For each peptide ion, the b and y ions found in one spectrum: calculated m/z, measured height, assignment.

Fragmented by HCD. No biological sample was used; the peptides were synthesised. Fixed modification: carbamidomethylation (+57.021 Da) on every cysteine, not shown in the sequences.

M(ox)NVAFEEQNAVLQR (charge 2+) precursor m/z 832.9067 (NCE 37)
175.119,40 (y1); 262.086,100 (b2);
303.178,22 (y2); 361.154,79 (b3);
416.262,30 (y3); 432.191,9 (b4);
515.330,11 (y4); 586.367,12 (y5);
700.410,15 (y6); 708.302,2 (b6);
828.469,20 (y7); 957.511,32 (y8);
1086.554,31 (y9); 1233.622,44 (y10);
1304.659,54 (y11); 1403.728,9 (y12);
1517.771,2 (y13)

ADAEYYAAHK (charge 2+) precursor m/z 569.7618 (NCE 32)
147.113,11 (y1); 187.071,62 (b2);
258.108,41 (b3); 284.172,37 (y2);
355.209,22 (y3); 376.690,8 (y6++);
387.151,20 (b4); 426.246,32 (y4);
441.211,6 (y7++); 476.730,25 (y8++);
534.243,13 (y9++); 550.214,4 (b5);
589.309,64 (y5); 713.278,2 (b6);
752.373,100 (y6); 784.315,2 (b7);
881.415,41 (y7); 952.452,36 (y8);
992.411,2 (b9); 1067.479,7 (y9)

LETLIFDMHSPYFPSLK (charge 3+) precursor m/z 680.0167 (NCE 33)
147.113,25 (y1); 243.134,100 (b2);
260.197,17 (y2); 344.182,44 (b3);
347.229,8 (y3); 426.237,5 (y7++);
444.282,98 (y4); 457.266,10 (b4);
538.282,18 (y9++); 591.350,43 (y5);
603.802,11 (y10++); 661.316,15 (y11++);
734.850,55 (y12++); 791.392,43 (y13++);
847.934,19 (y14++); 851.466,70 (y7);
898.458,48 (y15++); 938.498,52 (y8);
962.979,10 (y16++); 963.486,14 (b8);
1075.557,27 (y9); 1206.598,10 (y10);
1321.625,15 (y11); 1468.693,18 (y12)

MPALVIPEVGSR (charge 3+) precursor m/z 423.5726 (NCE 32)
175.119,31 (y1); 229.101,6 (b2);
300.138,18 (b3); 319.172,62 (y3);
322.672,65 (y6++); 379.214,5 (y7++);
413.222,37 (b4); 418.241,100 (y4);
512.290,51 (b5); 547.283,56 (y5);
625.374,23 (b6); 644.336,62 (y6)

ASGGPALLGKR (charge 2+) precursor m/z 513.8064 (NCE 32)
159.076,25 (b2); 175.119,21 (y1);
216.098,2 (b3); 273.119,18 (b4);
293.705,2 (y5++); 303.214,5 (y2);
329.224,2 (y6++); 360.235,55 (y3);
370.172,7 (b5); 377.750,100 (y7++);
406.261,55 (y8++); 434.772,90 (y9++);
441.209,6 (b6); 473.319,80 (y4);
478.288,97 (y10++); 554.293,6 (b7);
586.404,53 (y5); 657.441,32 (y6);
667.377,2 (b8); 724.399,1 (b9);
754.493,79 (y7); 811.515,20 (y8);
852.494,1 (b10); 868.536,68 (y9);
955.568,10 (y10)

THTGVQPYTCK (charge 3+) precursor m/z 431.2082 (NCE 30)
147.113,5 (y1); 239.114,28 (b2);
248.629,2 (b5++); 307.143,28 (y2);
312.659,2 (b6++); 334.657,35 (y5++);
340.162,8 (b3); 397.183,35 (b4);
408.191,43 (y3); 496.251,57 (b5);
571.254,28 (y4); 624.310,9 (b6);
668.307,100 (y5)